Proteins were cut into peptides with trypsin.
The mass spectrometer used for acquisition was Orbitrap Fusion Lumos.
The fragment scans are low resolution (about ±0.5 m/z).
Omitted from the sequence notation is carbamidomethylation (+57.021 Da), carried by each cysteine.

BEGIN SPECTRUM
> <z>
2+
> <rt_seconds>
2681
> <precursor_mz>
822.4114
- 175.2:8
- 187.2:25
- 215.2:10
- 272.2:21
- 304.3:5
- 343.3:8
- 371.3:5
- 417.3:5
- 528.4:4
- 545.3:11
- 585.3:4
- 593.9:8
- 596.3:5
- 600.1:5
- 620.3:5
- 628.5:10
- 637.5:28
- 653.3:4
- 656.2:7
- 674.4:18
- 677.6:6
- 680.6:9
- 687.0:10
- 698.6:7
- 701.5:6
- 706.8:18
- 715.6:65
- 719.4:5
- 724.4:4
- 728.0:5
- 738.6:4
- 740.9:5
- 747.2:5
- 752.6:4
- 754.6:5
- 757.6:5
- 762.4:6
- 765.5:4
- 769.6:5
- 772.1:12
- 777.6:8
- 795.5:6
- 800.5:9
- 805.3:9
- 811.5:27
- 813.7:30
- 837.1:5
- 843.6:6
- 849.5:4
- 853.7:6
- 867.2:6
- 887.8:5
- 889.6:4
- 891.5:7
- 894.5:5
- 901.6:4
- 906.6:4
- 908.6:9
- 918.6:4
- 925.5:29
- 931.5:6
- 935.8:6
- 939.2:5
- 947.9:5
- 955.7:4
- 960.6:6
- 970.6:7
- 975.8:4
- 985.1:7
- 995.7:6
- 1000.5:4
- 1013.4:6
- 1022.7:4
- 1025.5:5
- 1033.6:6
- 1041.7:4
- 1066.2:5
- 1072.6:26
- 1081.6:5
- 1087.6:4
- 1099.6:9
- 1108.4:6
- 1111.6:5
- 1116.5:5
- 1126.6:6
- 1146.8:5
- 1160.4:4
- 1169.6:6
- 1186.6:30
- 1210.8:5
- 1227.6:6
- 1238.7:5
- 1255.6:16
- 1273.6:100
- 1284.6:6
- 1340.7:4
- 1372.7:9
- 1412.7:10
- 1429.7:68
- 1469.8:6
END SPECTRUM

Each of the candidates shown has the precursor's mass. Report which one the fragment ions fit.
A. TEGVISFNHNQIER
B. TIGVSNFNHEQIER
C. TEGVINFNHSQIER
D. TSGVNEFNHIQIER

Select B (TIGVSNFNHEQIER). Matched fragment ions of the b and y series: 10 for A, 26 for B, 10 for C and 13 for D.

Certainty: 99%
Matched peaks: 175.2: y1, 187.2: a2, 215.2: b2, 272.2: b3, 304.3: y2, 343.3: a4, 371.3: b4, 417.3: y3, 545.3: y4, 628.5: y10-H2O^2, 637.5: y10^2, 674.4: y5, 687.0: y11^2, 701.5: b7-H2O, 715.6: y12^2, 719.4: b7, 772.1: y13^2, 811.5: y6, 813.7: prec-H2O^2, 925.5: y7, 970.6: b9, 1072.6: y8, 1081.6: b10-H2O, 1099.6: b10, 1169.6: y9-NH3, 1186.6: y9, 1227.6: b11, 1255.6: y10-H2O, 1273.6: y10, 1340.7: b12, 1372.7: y11, 1412.7: y12-NH3, 1429.7: y12, 1469.8: b13